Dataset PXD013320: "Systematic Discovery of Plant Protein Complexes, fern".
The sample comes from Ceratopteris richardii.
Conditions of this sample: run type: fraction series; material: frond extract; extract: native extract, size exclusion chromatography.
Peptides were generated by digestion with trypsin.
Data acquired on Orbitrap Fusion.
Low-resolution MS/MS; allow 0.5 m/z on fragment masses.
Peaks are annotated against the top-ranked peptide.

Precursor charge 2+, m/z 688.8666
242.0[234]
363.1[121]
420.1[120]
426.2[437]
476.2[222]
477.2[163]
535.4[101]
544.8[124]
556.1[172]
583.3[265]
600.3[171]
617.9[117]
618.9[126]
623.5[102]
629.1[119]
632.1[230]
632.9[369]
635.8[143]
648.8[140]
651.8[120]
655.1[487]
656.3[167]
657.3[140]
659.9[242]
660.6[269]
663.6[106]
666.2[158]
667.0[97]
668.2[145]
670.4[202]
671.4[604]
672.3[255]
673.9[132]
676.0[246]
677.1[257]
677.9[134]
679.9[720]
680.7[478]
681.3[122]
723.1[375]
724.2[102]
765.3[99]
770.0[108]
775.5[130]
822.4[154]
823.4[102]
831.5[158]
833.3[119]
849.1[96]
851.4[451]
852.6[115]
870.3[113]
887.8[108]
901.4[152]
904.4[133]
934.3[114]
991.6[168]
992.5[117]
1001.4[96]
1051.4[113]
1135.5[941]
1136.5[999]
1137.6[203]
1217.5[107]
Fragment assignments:
ion	m/z
b2	242.0
y3	363.1
y4	476.2
precursor-H2O²⁺	679.9
precursor-NH3²⁺	680.7
b9	901.4
y8	904.4
y11	1135.5
ID: IQGSSDLSILSEK
Confidence: 99%
Chemical formula: C58H101N15O23
Monoisotopic mass: 1375.7195 Da
Precursor error: -0.6 ppm
Intensity explained: 22%
Cleavages seen: 4 of 12
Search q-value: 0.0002
Neutral mass: 1375.719 Da